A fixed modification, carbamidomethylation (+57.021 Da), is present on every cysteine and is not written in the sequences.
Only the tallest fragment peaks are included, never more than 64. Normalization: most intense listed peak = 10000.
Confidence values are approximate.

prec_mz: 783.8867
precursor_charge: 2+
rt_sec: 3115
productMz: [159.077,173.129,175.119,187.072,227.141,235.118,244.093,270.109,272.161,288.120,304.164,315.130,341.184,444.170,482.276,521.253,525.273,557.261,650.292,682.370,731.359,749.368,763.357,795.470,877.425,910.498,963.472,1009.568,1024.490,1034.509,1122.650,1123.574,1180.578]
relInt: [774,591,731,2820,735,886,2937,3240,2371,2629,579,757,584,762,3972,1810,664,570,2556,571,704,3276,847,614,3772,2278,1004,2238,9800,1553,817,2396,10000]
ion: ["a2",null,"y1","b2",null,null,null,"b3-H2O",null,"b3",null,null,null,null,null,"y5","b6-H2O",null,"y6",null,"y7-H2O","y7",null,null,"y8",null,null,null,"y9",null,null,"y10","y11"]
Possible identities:
#1 GETVGVFQVESAGMR, 99%
Mass error: +5.1 ppm | Share of listed intensity explained: 65% | Bond coverage: 10 of 14 | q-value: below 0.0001 | Residues the ladder does not order: G1-E2, S11-M14
Apparently also in the isolation window: DAGAEIVDISLPHTK [z=2] - b3 (244.093); b4 (315.130); y4 (482.276); b6 (557.261); y7 (795.470); y8 (910.498); y9 (1009.568); y10 (1122.650)

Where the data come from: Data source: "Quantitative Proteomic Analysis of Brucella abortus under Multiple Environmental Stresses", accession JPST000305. The sample analysed here came from Brucella abortus. Experimental condition: strain: 104-M; material: cells. Protease for the digest: trypsin. Run on Q Exactive.